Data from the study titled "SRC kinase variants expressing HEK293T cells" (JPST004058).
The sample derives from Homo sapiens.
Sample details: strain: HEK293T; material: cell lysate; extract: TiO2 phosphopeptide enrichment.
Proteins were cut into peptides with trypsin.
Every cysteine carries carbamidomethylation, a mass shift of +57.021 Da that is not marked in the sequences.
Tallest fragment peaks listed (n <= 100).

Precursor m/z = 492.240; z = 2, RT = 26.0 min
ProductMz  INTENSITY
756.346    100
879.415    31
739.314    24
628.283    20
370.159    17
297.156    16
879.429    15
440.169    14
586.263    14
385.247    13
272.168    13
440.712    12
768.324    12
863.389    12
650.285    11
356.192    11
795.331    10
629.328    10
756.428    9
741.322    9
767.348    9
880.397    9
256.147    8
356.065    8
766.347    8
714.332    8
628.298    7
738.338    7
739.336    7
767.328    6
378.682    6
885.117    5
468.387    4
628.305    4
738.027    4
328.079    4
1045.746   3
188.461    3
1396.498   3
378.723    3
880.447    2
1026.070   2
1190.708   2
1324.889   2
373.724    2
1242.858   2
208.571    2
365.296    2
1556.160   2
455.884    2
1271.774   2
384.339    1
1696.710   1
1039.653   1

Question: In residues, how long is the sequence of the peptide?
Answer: The peptide has 7 residues.

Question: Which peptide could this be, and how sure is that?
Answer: {"NLQY(ph)LPR": "95%"}

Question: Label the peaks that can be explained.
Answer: y2 (272.17) | b3 (356.19) | y5-NH3^2 (370.16) | y5^2 (378.68) | y4 (628.28) | y5-NH3 (739.31) | y5 (756.35)